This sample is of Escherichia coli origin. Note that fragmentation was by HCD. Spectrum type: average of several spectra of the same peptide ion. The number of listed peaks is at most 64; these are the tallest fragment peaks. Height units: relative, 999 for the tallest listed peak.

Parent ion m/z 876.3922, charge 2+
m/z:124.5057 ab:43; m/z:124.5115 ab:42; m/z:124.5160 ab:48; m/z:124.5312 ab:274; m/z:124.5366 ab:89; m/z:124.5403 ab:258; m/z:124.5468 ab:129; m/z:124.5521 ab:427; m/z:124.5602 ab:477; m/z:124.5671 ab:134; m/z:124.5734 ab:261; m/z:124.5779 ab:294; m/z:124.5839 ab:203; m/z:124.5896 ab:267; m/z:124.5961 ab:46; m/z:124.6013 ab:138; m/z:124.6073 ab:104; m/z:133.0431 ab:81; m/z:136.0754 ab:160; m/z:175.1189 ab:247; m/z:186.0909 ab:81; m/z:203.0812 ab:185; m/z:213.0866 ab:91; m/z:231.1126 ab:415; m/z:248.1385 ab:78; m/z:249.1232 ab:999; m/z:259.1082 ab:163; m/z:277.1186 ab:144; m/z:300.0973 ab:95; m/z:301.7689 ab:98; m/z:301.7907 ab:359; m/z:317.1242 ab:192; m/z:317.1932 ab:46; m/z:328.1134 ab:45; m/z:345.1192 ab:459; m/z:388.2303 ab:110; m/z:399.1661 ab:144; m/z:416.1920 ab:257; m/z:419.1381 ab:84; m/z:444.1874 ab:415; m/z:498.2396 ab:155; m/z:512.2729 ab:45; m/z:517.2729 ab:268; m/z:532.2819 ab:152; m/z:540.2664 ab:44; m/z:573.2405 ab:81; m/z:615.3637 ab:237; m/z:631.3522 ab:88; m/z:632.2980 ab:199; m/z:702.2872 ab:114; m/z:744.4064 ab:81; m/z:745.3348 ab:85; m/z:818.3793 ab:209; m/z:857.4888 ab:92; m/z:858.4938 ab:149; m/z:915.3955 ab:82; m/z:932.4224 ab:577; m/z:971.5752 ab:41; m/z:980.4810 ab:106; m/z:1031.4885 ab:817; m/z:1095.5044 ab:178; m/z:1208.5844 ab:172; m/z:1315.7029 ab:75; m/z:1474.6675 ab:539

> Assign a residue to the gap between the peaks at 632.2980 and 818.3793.
The difference is 186.0813, which corresponds to tryptophan (W), residue mass 186.0793.

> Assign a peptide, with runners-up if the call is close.
EFW[Nitro]NVVNWDEAAAR 0.99

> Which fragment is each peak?
y1+ (175.1189) | a2+ (249.1232) | b2-H2O+ (259.1082) | b2+ (277.1186) | y3+ (317.1932) | y4+ (388.2303) | y5+ (517.2729) | y6+ (632.2980) | y7+ (818.3793) | y8-NH3+ (915.3955) | y8+ (932.4224) | y9+ (1031.4885)